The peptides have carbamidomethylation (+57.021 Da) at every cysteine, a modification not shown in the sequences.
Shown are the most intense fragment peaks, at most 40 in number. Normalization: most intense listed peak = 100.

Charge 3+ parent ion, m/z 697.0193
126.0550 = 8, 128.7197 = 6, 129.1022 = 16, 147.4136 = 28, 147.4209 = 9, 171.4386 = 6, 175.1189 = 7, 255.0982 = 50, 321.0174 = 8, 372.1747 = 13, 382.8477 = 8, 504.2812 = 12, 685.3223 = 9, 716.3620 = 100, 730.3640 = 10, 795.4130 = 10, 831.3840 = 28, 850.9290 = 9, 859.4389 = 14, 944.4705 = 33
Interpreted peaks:
y6	716.3620
b2-H2O	255.0982
y8	944.4705
y7	831.3840
y14^2+	859.4389
b3	372.1747
y4	504.2812
y12-NH3^2+	730.3640
y13^2+	795.4130
y14-NH3^2+	850.9290
y1	175.1189
Putative peptide: (ac)-TEVQLQEFKLDPDSELR, very likely
Molecular formula: C91H145N23O33 | Error: -0.7 ppm | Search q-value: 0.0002 | Protein: Protein CLP1 homolog (LOC113504921, A0A7E5WR60)

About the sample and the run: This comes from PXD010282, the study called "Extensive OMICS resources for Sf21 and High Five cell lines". Species in the dataset: Spodoptera frugiperda and Trichoplusia ni. The digestion used trypsin. Fragments with a clear isotope pattern were recalculated as singly charged ions.